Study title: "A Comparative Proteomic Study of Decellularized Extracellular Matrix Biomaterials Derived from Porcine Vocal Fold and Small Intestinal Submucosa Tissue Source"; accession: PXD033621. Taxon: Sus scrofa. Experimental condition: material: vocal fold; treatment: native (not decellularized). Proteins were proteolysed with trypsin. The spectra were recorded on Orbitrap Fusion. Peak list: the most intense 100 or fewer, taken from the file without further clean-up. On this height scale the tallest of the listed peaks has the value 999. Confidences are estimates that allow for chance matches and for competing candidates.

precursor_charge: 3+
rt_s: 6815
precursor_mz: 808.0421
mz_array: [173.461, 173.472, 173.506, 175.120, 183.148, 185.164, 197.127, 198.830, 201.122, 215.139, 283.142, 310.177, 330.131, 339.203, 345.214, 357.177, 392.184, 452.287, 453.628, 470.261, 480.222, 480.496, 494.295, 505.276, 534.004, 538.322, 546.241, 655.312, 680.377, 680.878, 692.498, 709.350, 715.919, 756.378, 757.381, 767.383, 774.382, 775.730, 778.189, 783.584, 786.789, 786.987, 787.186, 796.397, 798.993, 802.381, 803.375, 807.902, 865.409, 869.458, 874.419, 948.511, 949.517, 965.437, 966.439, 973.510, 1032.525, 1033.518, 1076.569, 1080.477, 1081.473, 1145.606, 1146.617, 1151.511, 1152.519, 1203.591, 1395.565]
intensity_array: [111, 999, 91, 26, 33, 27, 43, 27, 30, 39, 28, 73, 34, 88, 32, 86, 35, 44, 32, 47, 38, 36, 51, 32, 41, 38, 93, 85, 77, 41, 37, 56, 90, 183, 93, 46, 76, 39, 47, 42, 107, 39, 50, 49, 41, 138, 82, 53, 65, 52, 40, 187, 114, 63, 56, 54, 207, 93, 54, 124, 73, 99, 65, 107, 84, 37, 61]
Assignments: 310.177: y2, 494.295: y4, 655.312: y5, 802.381: y6, 965.437: y7, 1080.477: y8, 1151.511: y9, 1395.565: y11, 339.203: b4-H2O, 452.287: b5-H2O, 966.439: y7 M+1, 1081.473: y8 M+1, 1152.519: y9 M+1
Peptide call: AALTITGAQAEDEADYFC(cm)ALYK
Confidence: fairly high, 90%
Also possible: nothing close
Mods: carboxymethylation on C18; Share of listed intensity explained: 20%; Bonds covered: 8 of 21; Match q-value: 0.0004; Neutral mass: 2421.104 Da; Order taken from the database: A1-E11, D12-E13, A19-L20, Y21-K22